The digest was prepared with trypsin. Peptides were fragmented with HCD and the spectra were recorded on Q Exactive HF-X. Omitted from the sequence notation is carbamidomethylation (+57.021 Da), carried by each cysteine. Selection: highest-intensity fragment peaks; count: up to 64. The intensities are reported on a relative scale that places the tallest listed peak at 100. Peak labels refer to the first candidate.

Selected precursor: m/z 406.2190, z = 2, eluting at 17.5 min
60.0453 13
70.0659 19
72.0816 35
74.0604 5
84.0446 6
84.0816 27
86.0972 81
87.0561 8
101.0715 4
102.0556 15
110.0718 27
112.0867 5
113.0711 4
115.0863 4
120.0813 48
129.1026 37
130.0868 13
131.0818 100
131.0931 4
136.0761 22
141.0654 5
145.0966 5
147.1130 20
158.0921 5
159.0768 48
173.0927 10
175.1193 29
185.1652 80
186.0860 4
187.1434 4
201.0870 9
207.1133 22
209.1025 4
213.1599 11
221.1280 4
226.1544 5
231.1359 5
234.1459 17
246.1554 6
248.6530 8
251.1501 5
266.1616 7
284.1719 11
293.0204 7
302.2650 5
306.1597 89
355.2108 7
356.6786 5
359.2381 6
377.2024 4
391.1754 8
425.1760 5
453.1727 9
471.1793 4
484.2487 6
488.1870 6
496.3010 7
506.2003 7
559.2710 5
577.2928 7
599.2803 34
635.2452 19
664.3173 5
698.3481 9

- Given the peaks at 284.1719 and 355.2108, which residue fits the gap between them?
  The match is alanine (A): gap 71.0389, residue mass 71.0371.

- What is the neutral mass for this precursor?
  Take the m/z, subtract 1.00728, multiply what remains by 2, and you get 810.423 Da.

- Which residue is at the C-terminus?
  K, lysine.

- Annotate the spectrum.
  y1 147.1130; y2 284.1719; y3 355.2108; y4 484.2487; y5 599.2803; y6 698.3481; b2 213.1599; y1-H2O 129.1026; y1-NH3 130.0868; y2-H2O 266.1616; a2 185.1652; internal-DEAH 453.1727; immonium V 72.0816; immonium E-H2O 84.0446; immonium K-NH3 84.0816; immonium L/I 86.0972; immonium E 102.0556; immonium H 110.0718

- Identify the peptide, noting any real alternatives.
  LVDEAHK [confident]